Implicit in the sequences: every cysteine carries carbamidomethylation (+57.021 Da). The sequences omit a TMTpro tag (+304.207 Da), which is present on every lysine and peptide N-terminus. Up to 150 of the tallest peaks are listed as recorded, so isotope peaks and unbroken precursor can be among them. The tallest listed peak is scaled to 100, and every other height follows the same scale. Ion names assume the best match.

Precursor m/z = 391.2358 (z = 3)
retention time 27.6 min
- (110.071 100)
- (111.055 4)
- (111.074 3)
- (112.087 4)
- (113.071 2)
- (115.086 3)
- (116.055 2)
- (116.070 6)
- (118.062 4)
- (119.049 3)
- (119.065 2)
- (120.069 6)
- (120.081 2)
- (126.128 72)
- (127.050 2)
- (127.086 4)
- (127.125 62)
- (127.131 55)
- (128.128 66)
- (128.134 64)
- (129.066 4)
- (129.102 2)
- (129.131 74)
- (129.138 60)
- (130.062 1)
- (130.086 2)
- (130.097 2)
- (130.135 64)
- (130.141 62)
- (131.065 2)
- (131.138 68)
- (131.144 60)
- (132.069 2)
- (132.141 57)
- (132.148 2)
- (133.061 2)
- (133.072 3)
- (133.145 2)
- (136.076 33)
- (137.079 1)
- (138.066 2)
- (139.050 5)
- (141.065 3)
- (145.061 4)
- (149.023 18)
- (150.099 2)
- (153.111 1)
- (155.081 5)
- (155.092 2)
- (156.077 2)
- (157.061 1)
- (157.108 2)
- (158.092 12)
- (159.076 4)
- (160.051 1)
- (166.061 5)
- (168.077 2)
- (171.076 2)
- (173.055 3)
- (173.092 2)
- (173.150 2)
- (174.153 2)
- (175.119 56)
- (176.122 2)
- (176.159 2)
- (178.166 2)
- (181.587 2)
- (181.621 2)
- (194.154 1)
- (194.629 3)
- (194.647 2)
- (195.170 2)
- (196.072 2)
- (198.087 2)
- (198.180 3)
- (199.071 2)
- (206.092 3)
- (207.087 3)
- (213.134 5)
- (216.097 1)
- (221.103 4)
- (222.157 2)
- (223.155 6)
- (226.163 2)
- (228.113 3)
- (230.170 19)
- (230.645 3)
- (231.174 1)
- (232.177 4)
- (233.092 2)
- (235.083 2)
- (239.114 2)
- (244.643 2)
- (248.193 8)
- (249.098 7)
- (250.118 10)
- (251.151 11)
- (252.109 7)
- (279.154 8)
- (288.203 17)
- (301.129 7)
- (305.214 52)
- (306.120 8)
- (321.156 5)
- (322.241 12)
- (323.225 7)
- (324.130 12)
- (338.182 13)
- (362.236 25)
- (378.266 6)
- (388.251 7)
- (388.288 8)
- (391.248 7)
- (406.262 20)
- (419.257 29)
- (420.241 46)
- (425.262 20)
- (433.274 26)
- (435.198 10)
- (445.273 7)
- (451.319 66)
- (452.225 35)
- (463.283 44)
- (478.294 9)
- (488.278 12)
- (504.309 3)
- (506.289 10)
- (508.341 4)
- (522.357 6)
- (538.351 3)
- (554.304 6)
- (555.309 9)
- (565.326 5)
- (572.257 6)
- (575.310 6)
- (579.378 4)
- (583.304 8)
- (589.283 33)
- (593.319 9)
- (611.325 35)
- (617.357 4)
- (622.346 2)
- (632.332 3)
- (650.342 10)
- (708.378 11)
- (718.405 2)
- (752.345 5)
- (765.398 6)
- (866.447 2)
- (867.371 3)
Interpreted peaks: y1 +K at 451.319; y1 2+ at 226.163; y2 +A at 522.357; y3 +G at 579.378; b1 +G at 362.236; b2 +G at 419.257; b3 +S at 506.289; b4 +S at 593.319; b5 +G at 650.342; b3-H2O at 488.278; b4-H2O at 575.310; b5-H2O at 632.332; a3 at 478.294; a4 at 565.326; a5 at 622.346; tag ion at 305.214; reporter ion at 126.128; reporter ion at 127.125; reporter ion at 127.131; reporter ion at 128.128; reporter ion at 128.134; reporter ion at 129.131; reporter ion at 129.138; reporter ion at 130.135; reporter ion at 130.141; reporter ion at 131.138; reporter ion at 131.144; reporter ion at 132.141; reporter ion at 132.148; reporter ion at 133.145
Ranked matches:
* GGSSGAK: 98%
Intensity explained: 52%
Organism: Mus musculus
Order taken from the database: none

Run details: Taxonomy: Mus musculus. Experimental condition: material: chondrocytes; extract: total protein (unenriched); fraction: 06. enzyme=trypsin. Tandem mass spectra were obtained on Orbitrap Fusion Lumos.